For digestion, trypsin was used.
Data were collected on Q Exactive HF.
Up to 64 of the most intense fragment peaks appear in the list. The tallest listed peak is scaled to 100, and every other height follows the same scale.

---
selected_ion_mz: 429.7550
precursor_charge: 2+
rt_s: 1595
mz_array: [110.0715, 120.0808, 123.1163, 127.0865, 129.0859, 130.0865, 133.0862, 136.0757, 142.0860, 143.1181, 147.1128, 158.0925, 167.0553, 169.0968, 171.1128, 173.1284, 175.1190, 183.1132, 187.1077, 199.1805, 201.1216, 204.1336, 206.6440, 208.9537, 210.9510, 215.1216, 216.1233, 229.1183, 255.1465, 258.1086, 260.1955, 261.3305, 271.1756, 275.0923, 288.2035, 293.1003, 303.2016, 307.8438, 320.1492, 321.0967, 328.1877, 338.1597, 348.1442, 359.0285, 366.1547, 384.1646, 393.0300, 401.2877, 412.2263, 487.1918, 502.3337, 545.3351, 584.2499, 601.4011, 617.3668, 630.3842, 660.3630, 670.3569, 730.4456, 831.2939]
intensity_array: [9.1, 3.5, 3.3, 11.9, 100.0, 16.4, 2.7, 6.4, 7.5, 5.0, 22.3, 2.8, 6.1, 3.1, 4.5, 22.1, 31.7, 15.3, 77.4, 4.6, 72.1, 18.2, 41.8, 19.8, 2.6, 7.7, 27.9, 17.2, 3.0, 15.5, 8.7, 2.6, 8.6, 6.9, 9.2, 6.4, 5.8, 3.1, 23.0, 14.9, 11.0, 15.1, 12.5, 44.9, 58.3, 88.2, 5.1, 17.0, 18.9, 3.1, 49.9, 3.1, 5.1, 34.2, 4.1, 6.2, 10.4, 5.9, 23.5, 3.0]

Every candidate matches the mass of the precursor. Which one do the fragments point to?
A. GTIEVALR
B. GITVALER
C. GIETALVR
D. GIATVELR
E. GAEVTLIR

The answer is E. The b and y ion matches total 2 for A, 2 for B, 2 for C, 4 for D and 7 for E.

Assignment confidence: 0.99
Peak labels:
175.1190,y1+
288.2035,y2+
401.2877,y3+
502.3337,y4+
601.4011,y5+
730.4456,y6+
258.1086,b3+
158.0925,y1-NH3+
271.1756,y2-NH3+